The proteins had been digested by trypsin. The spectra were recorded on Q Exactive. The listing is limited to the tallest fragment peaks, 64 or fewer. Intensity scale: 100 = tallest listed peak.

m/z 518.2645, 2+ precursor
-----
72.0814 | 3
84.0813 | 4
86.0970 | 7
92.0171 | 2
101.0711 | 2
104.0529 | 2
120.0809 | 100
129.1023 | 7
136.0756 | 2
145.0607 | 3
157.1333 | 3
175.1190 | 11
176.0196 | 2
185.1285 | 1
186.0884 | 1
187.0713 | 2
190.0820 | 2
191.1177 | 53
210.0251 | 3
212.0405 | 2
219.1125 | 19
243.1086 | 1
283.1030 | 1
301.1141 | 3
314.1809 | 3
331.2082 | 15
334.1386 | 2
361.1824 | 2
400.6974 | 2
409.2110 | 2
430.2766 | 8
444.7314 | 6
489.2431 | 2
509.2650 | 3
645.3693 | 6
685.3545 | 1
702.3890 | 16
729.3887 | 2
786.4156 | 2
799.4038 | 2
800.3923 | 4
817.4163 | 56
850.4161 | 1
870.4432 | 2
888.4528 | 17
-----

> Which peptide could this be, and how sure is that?
FAN[+0.9840]GQSVGVR
Confidence: 99%
Alternative assignments: none

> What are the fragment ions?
[(72.08, "V immonium"), (101.07, "Q immonium"), (120.08, "F immonium"), (175.12, "y1+"), (186.09, "int GQ"), (187.07, "int AN[+0.9840]"), (191.12, "a2+"), (219.11, "b2+"), (301.11, "int N[+0.9840]GQ"), (314.18, "y3-NH3+"), (331.21, "y3+"), (334.14, "b3+"), (400.70, "y8-NH3++"), (409.21, "y8++"), (430.28, "y4+"), (444.73, "y9++"), (645.37, "y6+"), (702.39, "y7+"), (799.40, "y8-H2O+"), (800.39, "y8-NH3+"), (817.42, "y8+"), (870.44, "y9-H2O+"), (888.45, "y9+")]